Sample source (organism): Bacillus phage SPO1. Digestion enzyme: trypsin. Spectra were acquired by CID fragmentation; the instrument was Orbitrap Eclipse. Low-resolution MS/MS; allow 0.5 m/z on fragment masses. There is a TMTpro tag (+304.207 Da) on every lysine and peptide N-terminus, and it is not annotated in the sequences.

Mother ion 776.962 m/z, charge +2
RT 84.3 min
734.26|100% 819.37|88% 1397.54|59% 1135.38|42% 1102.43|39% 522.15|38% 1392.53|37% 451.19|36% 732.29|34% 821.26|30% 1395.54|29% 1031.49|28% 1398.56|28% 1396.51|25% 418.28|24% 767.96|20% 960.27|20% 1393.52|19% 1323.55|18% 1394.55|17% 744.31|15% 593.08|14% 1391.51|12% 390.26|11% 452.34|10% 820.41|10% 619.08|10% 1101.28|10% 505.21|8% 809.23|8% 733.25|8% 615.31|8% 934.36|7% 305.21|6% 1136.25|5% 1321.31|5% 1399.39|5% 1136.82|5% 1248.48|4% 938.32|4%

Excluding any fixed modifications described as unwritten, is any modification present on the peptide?
No, there is none to report.

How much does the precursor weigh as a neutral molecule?
Applying (m/z − 1.00728) × 2 yields 1551.909 Da.

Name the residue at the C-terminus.
That is lysine (K).

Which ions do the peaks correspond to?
{"a1": 390.26, "b1": 418.28, "y1": 451.19, "y1 isotope": 452.34, "b2": 505.21, "y2": 522.15, "b3": 619.08, "y4": 732.29, "y4 isotope": 733.25, "b4": 734.26, "precursor-H2O^2": 767.96, "y5": 819.37, "y5 isotope": 820.41, "b5": 821.26, "y6": 934.36, "b7": 1031.49, "b8": 1102.43, "y8": 1135.38, "y8 isotope": 1136.25}

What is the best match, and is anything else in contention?
  ISNDSPIAK - 0.99

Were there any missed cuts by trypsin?
None.

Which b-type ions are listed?
b1, b2, b3, b4, b5, b7 and b8.